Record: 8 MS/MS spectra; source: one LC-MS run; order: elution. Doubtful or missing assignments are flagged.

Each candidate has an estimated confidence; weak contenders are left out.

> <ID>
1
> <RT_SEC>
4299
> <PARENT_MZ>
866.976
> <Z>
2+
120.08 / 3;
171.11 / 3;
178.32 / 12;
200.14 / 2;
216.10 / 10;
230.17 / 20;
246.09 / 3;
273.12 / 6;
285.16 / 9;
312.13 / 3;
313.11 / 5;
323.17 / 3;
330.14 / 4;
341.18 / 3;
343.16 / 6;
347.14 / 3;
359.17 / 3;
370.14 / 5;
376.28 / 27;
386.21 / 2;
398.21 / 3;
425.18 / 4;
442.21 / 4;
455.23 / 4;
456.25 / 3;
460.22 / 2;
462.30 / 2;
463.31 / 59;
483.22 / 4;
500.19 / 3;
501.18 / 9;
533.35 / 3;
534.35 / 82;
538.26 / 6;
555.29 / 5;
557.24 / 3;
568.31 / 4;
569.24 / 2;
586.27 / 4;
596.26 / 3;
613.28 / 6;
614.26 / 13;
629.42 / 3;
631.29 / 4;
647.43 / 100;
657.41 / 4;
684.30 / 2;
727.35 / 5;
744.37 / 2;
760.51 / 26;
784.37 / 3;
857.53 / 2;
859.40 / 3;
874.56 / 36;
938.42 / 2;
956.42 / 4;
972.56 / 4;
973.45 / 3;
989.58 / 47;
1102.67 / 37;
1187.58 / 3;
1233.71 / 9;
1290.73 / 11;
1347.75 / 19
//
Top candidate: IGNTGGMLDNILASK(tmt) - 99%
Modified residues: a TMT 6/10/11-plex tag on K15 | Molecular formula: C71[13C]4H130N19[15N]O24S | Protein: ATP-citrate synthase (ACLY, P53396) | Residues: 636-650 | Residues whose order the peaks leave open: I1-G2
Peak assignments:
b2 171.11
internal NT 216.10
intact tag 230.17
internal GGM 246.09
internal GNT 273.12
b3 285.16
internal GNTG 330.14
internal LDN 343.16
internal GGML 359.17
y1 376.28
b4 386.21
internal LDNI 456.25
y2 463.31
b6-NH3 483.22
y3 534.35
b7-H2O 613.28
b7-NH3 614.26
y4-H2O 629.42
b7 631.29
y4 647.43
b8-NH3 727.35
b8 744.37
y5 760.51
y6-NH3 857.53
b9 859.40
y6 874.56
b10-NH3 956.42
y7-NH3 972.56
y7 989.58
y8 1102.67
y9 1233.71
y10 1290.73
y11 1347.75

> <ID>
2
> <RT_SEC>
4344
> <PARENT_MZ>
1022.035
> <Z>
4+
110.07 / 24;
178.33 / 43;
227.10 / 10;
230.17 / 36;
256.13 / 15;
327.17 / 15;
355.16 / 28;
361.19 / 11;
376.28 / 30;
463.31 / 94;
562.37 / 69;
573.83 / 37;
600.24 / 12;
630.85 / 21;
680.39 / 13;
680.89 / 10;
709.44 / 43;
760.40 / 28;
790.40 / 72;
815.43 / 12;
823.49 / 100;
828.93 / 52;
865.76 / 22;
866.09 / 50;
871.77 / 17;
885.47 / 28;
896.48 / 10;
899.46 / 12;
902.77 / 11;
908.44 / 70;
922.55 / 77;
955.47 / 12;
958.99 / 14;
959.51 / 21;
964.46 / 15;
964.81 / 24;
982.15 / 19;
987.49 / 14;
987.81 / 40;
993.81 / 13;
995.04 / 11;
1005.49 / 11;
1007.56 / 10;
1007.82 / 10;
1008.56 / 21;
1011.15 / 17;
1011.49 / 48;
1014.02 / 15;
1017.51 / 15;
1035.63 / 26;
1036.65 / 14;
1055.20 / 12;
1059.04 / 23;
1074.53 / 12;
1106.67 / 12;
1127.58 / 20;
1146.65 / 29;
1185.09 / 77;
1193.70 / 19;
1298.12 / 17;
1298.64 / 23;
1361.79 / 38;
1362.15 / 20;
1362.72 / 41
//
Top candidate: (tmt)-K(tmt)QGSATDNVC(cam)HLFAEHDPEQPASAIVNFVSK(tmt) selected as M+1 - 99%
Modified residues: a TMT 6/10/11-plex tag on the N-terminus, a TMT 6/10/11-plex tag on K1, carbamidomethylation on C10 and a TMT 6/10/11-plex tag on K31 | Molecular formula: C171[13C]12H286N45[15N]3O55S | Protein: Tensin-3 (TNS3, Q68CZ2) | Residues: 1406-1436 | Residues whose order the peaks leave open: K1-D7, A14-E15, P18-E19, P21-A22
Peak assignments:
H immonium 110.07
internal PE 227.10
intact tag 230.17
internal PAS 256.13
internal PASA 327.17
internal PEQ 355.16
y1 376.28
y2 463.31
y3 562.37
b7 2+ 573.83
b8 2+ 630.85
b9 2+ 680.39
y4 709.44
b10 2+ 760.40
b17 3+ 790.40
y5 823.49
b11 2+ 828.93
b19 3+ 865.76
b19 3+ isotope 866.09
b12 2+ 885.47
b20 3+ 908.44
y6 922.55
b13 2+ 958.99
b22 3+ 964.46
p-NH3 4+ 1017.51
y7 1035.63
b15 2+ 1059.04
y8 1106.67
b16 2+ 1127.58
b7 1146.65
b17 2+ 1185.09
y9 1193.70
b19 2+ 1298.12
y11 1361.79
b20 2+ 1362.15

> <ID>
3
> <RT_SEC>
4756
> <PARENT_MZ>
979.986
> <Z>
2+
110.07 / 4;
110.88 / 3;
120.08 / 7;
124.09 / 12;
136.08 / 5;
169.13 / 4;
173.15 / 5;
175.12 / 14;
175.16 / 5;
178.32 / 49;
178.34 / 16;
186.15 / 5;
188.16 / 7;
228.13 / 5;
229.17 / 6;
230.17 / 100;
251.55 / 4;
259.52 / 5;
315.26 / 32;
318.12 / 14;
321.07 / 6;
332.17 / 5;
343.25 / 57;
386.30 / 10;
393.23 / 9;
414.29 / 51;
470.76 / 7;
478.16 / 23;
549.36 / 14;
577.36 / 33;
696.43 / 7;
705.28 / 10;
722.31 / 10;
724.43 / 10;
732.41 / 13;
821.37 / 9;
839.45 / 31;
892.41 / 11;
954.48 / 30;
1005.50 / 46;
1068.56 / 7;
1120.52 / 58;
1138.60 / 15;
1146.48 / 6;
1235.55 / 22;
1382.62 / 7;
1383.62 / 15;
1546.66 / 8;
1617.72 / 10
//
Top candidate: (tmt)-LAYFN(deam)DIAVGAVC(cam)C(cam)R - 99%
Modified residues: a TMT 6/10/11-plex tag on the N-terminus, deamidation on N5, carbamidomethylation on C13 and carbamidomethylation on C14 | Molecular formula: C83[13C]4H136N21[15N]O25S2 | Protein: N-alpha-acetyltransferase 50 (NAA50, Q9GZZ1) | Residues: 48-62 | Residues whose order the peaks leave open: G10-C14
Peak assignments:
F immonium 120.08
Y immonium 136.08
y1 175.12
internal AVG 228.13
intact tag 230.17
a1 315.26
y2-NH3 318.12
b1 343.25
a2 386.30
b2 414.29
y3-NH3 478.16
a3 549.36
b3 577.36
a4 696.43
y6-NH3 705.28
y6 722.31
b4 724.43
y7 821.37
b5 839.45
y8 892.41
b6 954.48
y9 1005.50
y10 1120.52
b8 1138.60
y11 1235.55
y12 1382.62

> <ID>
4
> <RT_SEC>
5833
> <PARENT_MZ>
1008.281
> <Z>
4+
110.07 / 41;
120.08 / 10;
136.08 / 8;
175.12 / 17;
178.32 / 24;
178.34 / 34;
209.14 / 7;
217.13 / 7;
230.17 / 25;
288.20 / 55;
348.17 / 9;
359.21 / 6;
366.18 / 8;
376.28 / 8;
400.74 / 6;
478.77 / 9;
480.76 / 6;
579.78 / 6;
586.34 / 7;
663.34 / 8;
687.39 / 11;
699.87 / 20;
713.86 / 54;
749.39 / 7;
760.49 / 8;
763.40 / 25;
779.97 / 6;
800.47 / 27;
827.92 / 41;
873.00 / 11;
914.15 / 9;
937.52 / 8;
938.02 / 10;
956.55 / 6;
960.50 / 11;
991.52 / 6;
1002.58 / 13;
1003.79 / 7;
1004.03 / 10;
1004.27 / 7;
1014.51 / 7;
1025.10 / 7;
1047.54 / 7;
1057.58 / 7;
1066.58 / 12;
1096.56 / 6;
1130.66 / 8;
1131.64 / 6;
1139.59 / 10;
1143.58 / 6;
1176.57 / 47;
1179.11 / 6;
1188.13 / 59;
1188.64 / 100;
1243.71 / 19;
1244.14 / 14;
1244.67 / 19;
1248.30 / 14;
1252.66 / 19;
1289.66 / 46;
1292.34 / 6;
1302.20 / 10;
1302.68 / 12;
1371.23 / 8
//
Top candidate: (tmt)-ELNTLC(cam)SELHVEPFQEEGETTILQLEK(tmt)DLR selected as M+1 - 99%
Modified residues: a TMT 6/10/11-plex tag on the N-terminus, carbamidomethylation on C6 and a TMT 6/10/11-plex tag on K27 | Molecular formula: C170[13C]8H288N42[15N]2O59S | Protein: Protein regulator of cytokinesis 1 (PRC1, O43663) | Residues: 75-104 | Residues whose order the peaks leave open: L2-N3, F14-E16, G18-E19, T20-L23, Q24-E26, K27-D28
Peak assignments:
H immonium 110.07
F immonium 120.08
y1 175.12
intact tag 230.17
y2 288.20
internal HVE-H2O 348.17
b1 359.21
internal HVE 366.18
b3 586.34
b4 687.39
b10 2+ 713.86
y4 760.49
b11 2+ 763.40
y11 2+ 779.97
b5 800.47
b12 2+ 827.92
y13 2+ 873.00
y21 3+ 914.15
y14 2+ 937.52
y14 2+ isotope 938.02
b6 960.50
b7 1047.54
y7 1130.66
y17 2+ 1139.59
b8 1176.57
y18-H2O 2+ 1179.11
y18 2+ 1188.13
y18 2+ isotope 1188.64
y19-NH3 2+ 1244.14
y19 2+ 1252.66
b9 1289.66
y20 2+ 1302.20

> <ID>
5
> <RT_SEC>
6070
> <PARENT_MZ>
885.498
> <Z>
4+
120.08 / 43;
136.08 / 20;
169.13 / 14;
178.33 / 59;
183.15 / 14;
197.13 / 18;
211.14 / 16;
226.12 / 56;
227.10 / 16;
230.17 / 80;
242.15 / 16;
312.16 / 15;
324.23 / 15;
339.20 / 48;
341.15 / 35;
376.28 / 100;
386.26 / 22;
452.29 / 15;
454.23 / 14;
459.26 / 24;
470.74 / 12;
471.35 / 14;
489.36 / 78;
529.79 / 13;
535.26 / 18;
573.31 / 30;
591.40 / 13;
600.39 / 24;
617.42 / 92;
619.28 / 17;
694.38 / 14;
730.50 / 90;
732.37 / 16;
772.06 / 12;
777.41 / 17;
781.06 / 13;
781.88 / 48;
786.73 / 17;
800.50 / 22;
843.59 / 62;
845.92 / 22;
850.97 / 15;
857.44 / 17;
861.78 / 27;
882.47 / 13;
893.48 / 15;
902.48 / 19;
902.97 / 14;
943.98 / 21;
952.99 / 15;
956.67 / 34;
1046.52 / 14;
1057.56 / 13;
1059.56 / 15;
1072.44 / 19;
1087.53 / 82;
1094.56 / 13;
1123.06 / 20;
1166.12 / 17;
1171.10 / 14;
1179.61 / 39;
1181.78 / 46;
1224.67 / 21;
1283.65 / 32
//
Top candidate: DLDELSRYPEDK(tmt)ITPENLPQILLQLK(tmt) - 90%
Modified residues: a TMT 6/10/11-plex tag on K12 and a TMT 6/10/11-plex tag on K26 | Molecular formula: C154[13C]8H266N36[15N]2O49 | Protein: Matrin-3 (MATR3, P43243) | Residues: 121-146 | Residues whose order the peaks leave open: D1-K12, P15-N17, P19-Q20
Peak assignments:
Y immonium 136.08
internal LP-CO 183.15
internal LP 211.14
internal PQ 226.12
internal PE 227.10
intact tag 230.17
internal QI 242.15
internal LPQ 339.20
internal PEN 341.15
y1 376.28
internal LPQI 452.29
internal PENL 454.23
y2-H2O 471.35
y2 489.36
y8 2+ 591.40
y3-NH3 600.39
y3 617.42
y4 730.50
b18 3+ 786.73
y5 843.59
b12 2+ 845.92
b20 3+ 861.78
b13 2+ 902.48
b14-H2O 2+ 943.98
b14 2+ 952.99
y6 956.67
b17 2+ 1123.06
b18-NH3 2+ 1171.10
b18 2+ 1179.61
y8 1181.78
b20-NH3 2+ 1283.65

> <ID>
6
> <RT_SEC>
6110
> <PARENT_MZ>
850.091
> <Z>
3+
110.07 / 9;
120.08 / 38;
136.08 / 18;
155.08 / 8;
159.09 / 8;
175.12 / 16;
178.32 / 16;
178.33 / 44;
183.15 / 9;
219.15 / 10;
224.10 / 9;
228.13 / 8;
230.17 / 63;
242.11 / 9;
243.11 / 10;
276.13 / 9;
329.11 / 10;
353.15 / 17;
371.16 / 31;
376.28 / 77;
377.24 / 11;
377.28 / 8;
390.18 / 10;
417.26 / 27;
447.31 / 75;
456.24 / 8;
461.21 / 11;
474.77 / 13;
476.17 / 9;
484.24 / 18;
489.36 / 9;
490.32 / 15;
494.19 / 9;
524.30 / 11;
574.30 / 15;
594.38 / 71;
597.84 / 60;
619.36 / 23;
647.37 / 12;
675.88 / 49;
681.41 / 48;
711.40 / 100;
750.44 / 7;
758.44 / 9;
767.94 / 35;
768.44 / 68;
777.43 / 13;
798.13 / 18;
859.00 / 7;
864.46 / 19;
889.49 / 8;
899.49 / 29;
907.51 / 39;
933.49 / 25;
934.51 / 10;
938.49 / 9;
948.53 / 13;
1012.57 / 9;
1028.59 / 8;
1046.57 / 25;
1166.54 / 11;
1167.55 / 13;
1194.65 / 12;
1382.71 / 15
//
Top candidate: DSGSFVAFQNIPGSELMSSFAK(tmt) - 90%
Modified residues: a TMT 6/10/11-plex tag on K22 | Molecular formula: C111[13C]4H175N26[15N]O36S | Protein: Lamina-associated polypeptide 2, isoform alpha (TMPO, P42166) | Residues: 441-462 | Residues whose order the peaks leave open: D1-F5, V6-I11, P12-E15
Peak assignments:
F immonium 120.08
internal PGS-H2O 224.10
intact tag 230.17
internal PGS 242.11
b4-H2O 329.11
internal PGSE 371.16
y1 376.28
internal FQN 390.18
y2 447.31
internal AFQN 461.21
b5-H2O 476.17
internal PGSEL 484.24
b5 494.19
y3 594.38
y4 681.41
y5-H2O 750.44
y5 768.44
y6 899.49
y7 1012.57
b11 1166.54
b11 isotope 1167.55
y11 1382.71

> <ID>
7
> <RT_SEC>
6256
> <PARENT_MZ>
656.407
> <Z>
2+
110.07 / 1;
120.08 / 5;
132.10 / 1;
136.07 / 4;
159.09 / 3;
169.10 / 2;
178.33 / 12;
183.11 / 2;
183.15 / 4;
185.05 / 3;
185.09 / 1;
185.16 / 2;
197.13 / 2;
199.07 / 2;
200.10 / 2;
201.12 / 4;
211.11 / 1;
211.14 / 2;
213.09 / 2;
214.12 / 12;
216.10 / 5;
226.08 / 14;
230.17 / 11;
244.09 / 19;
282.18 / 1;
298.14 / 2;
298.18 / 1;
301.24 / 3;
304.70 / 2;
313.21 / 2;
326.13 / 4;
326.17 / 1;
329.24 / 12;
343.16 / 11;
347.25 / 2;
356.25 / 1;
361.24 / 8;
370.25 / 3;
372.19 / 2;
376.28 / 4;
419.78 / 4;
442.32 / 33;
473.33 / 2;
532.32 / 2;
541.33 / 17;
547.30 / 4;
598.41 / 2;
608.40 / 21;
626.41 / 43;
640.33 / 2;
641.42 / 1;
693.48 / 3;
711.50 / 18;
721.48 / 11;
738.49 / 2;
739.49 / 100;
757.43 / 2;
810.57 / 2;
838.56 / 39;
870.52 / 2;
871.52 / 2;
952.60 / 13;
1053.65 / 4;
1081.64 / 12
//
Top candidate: (tmt)-VLPSIVNEVL - 99%
Modified residues: a TMT 6/10/11-plex tag on the N-terminus | Molecular formula: C58[13C]4H107N12[15N]O17 | Protein: Prohibitin-2 (PHB2, Q99623) | Residues: 132-141 | Residues whose order the peaks leave open: P3-S4
Peak assignments:
y1 132.10
internal SI-H2O 183.11
internal LP-CO 183.15
internal PS 185.09
internal SI 201.12
internal LP 211.14
internal VN 214.12
internal NE-CO 216.10
internal NE-H2O 226.08
intact tag 230.17
internal NE 244.09
internal LPS 298.18
a1 301.24
b1 329.24
internal VNE 343.16
b2 442.32
a4 598.41
b4-H2O 608.40
b4 626.41
internal PSIVNE 640.33
a5 711.50
b5-H2O 721.48
b5 739.49
a6 810.57
b6 838.56
b7 952.60
a8 1053.65
b8 1081.64

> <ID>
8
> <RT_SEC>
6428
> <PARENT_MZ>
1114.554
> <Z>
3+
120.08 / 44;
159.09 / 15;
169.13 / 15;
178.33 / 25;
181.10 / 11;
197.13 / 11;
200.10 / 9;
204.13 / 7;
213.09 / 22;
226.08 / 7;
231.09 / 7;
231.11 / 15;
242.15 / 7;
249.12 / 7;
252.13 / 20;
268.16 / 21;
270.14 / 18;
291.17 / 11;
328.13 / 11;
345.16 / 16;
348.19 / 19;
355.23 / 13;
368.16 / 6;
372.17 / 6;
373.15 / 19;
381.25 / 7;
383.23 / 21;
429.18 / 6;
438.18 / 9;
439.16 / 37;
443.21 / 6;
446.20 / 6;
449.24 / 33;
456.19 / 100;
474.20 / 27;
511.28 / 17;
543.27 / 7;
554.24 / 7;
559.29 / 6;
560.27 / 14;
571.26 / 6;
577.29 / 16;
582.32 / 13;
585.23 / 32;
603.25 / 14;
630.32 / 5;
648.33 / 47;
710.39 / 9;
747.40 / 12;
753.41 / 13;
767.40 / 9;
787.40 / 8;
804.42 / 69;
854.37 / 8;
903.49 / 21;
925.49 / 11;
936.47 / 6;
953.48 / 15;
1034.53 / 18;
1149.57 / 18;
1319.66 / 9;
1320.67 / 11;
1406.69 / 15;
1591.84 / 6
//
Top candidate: (tmt)-VAQRWMEFMVQIGC(cam)ASVSRSSAHMVSR selected as M+2 - 60%; none of these - 40%
Peak assignments:
y10 2+ 559.29
y7 787.40
b13 2+ 903.49
b21 2+ 1320.67
y24 2+ 1406.69

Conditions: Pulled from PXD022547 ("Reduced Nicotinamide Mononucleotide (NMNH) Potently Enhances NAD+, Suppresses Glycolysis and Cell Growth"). The sample comes from Homo sapiens. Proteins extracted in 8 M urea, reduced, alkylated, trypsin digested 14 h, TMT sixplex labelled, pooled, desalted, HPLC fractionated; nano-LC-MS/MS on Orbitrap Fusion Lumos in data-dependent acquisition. Sample conditions: material: cultured cells. The enzyme used for digestion was trypsin. Instrument: Orbitrap Fusion Lumos, HCD.